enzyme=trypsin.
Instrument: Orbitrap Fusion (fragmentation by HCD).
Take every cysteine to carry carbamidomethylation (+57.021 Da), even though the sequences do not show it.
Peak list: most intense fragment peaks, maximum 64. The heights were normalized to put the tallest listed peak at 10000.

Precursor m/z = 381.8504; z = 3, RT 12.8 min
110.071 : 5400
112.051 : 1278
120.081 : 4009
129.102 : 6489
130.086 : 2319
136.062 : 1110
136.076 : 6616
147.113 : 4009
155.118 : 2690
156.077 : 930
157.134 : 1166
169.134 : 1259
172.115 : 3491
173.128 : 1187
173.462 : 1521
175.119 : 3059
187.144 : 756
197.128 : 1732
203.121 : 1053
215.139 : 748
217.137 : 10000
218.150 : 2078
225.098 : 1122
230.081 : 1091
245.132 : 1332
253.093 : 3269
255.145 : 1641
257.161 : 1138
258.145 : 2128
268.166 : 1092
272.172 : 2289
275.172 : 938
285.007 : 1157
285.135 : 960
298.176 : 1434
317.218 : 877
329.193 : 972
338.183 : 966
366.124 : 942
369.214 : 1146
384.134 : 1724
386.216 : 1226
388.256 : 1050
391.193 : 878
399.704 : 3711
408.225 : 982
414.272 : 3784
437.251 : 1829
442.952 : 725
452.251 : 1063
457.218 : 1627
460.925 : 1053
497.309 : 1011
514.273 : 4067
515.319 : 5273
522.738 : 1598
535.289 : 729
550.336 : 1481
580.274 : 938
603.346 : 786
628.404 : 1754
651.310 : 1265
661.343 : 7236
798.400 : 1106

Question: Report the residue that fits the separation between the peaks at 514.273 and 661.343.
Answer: The residue matching the gap of 147.070 is phenylalanine (F), residue mass 147.068.

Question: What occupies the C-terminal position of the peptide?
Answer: Arginine, written R.

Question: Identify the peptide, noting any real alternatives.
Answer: VMDHFQNPR
Match probability: 99%

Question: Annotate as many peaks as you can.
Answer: 110.071 -> H immonium, 120.081 -> F immonium, 175.119 -> y_1, 203.121 -> a_2, 255.145 -> y_2-NH3, 272.172 -> y_2, 384.134 -> internal-MDH, 386.216 -> y_3, 391.193 -> y_6-NH3^2, 399.704 -> y_6^2, 457.218 -> y_7^2, 514.273 -> y_4, 522.738 -> y_8^2, 661.343 -> y_5, 798.400 -> y_6